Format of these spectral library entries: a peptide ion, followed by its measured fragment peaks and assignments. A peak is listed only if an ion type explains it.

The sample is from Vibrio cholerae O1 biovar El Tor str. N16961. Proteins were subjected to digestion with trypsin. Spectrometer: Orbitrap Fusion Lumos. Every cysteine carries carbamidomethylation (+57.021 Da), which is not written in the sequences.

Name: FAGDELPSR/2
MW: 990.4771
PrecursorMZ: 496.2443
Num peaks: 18
101.071 7 internal AG-CO
120.081 83 imm F
129.066 7 internal AG
175.119 18 y1
191.118 50 a2
219.113 25 b2
228.134 12 y4-NH3 2+
244.093 14 internal AGD
276.134 4 b3
341.191 5 y3-H2O
342.178 6 y3-NH3
359.204 21 y3
472.289 18 y4
583.326 4 y5-H2O
601.336 37 y5
716.358 11 y6
773.379 100 y7
844.413 36 y8
Confidence: confident, 99%

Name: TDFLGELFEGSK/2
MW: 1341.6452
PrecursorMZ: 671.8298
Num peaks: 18
102.055 9 imm E
120.081 100 imm F
129.102 28 y1-H2O
147.113 17 y1
189.086 11 a2
217.082 41 b2
291.168 13 y3
300.156 8 internal LGE
364.151 30 b3
413.237 10 internal LGEL
420.208 11 y4
459.225 6 b4-H2O
567.283 15 y5
680.360 16 y6
809.407 9 y7
866.426 79 y8
979.506 29 y9
1126.587 17 y10
Confidence: confident, 99%

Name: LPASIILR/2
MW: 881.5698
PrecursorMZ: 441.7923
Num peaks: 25
141.103 24 internal PA-CO
158.093 12 y1-NH3
169.097 24 internal PA
173.129 8 internal SI-CO
175.119 29 y1
183.149 18 a2
199.181 13 internal II-CO
201.124 6 internal SI
211.145 12 b2
227.176 8 internal II
256.129 7 internal PAS
271.177 25 y2-NH3
282.183 3 b3
288.203 8 y2
351.205 3 b4-H2O
369.216 4 b4
376.246 12 y7-H2O 2+
384.261 3 y3-NH3
385.251 78 y7 2+
401.288 16 y3
514.373 13 y4
601.404 77 y5
654.432 4 y6-H2O
672.441 100 y6
769.494 44 y7
Confidence: confident, 99%

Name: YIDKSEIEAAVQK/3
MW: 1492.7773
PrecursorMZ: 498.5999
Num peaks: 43
101.071 4 imm Q
102.055 9 imm E
129.103 33 y1-H2O
130.087 6 y1-NH3
136.076 100 imm Y
143.118 5 internal AV-CO
147.113 12 y1
171.113 4 internal AV
215.139 3 internal EI-CO
228.135 8 internal VQ
242.150 3 internal AAV
243.133 3 internal EI
244.129 16 internal DK
249.160 65 a2
257.161 13 y2-H2O
258.145 20 y2-NH3
272.124 4 internal EAA
275.172 21 y2
277.154 10 b2
313.151 4 internal DKS-H2O
331.161 4 internal DKS
371.191 3 internal EAAV
374.241 15 y3
392.183 3 b3
445.278 19 y4
460.203 6 internal DKSE
516.315 35 y5
551.810 9 y10 2+
600.321 7 y11-H2O 2+
607.313 3 b5
609.323 24 y11 2+
627.348 8 y6-H2O
645.357 37 y6
665.865 13 y12 2+
718.342 9 b6-H2O
736.353 24 b6
758.443 12 y7
849.435 10 b7
887.483 9 y8
956.508 5 y9-H2O
957.498 5 y9-NH3
974.516 30 y9
978.479 3 b8
Confidence: confident, 99%

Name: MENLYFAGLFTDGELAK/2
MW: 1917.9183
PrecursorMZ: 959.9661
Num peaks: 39
104.053 11 imm M
120.081 6 imm F
129.102 4 y1-H2O
136.076 15 imm Y
147.113 6 y1
200.140 22 y2-H2O
218.150 11 y2
226.082 5 internal EN-H2O
228.135 12 internal NL
233.096 16 a2
244.093 14 internal EN
261.091 48 b2
276.135 4 internal FAG
277.155 4 internal LY
283.145 4 internal YF-CO
300.156 6 internal GEL
302.098 4 internal DGE
311.139 5 internal YF
331.234 14 y3
339.167 7 internal ENL-H2O
357.178 11 internal ENL
375.134 100 b3
389.218 4 internal FAGL
391.198 14 internal NLY
403.148 4 internal TDGE
460.220 21 a4
488.218 21 b4
517.299 47 y5
623.286 7 a5
632.327 17 y6
651.285 6 b5
733.373 26 y7
862.425 4 y8-H2O
880.442 34 y8
993.527 10 y9
1050.547 55 y10
1121.585 51 y11
1268.653 55 y12
1431.718 29 y13
Confidence: confident, 99%